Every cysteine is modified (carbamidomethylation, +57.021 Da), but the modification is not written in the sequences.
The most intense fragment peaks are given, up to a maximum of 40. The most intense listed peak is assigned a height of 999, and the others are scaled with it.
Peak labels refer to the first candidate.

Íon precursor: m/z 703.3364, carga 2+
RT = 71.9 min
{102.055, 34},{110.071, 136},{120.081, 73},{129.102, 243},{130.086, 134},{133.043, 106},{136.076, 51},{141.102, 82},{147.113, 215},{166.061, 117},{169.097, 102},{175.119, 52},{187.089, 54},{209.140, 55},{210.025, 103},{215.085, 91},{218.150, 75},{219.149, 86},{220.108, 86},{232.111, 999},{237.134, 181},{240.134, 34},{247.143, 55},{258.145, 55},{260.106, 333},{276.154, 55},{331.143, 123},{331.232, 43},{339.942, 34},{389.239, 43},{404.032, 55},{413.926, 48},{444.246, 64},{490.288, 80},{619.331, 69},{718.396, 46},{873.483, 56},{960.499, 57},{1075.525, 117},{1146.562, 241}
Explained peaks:
* 232.111 = a2
* 260.106 = b2
* 129.102 = y1-H2O
* 1146.562 = y10
* 147.113 = y1
* 130.086 = y1-NH3
* 331.143 = b3
* 1075.525 = y9
* 133.043 = a1
* 490.288 = y4
* 619.331 = y5
* 960.499 = y8
* 258.145 = y2-H2O
* 276.154 = y2
* 718.396 = y6
* 389.239 = y3
* 102.055 = E immonium
First choice: CVAN(deam)NQVETLEK 0.95
Modified residues: deamidation on N4; Calculated monoisotopic mass: 1404.6555 Da; Matched intensity: 63%; Order not shown by the fragments: C1-V2, N5-Q6

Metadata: Sample from Homo sapiens. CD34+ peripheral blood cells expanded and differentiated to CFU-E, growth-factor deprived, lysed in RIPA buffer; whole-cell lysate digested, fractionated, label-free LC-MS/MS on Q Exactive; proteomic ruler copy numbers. Experimental condition: strain: primary erythroid progenitor (CFU-E) cells; material: whole cell lysate; clinical group: healthy donor; treatment: unstimulated, growth factor deprived; method: label-free LC-MS/MS, Q Exactive. The digestion used trypsin. Fragmented by HCD.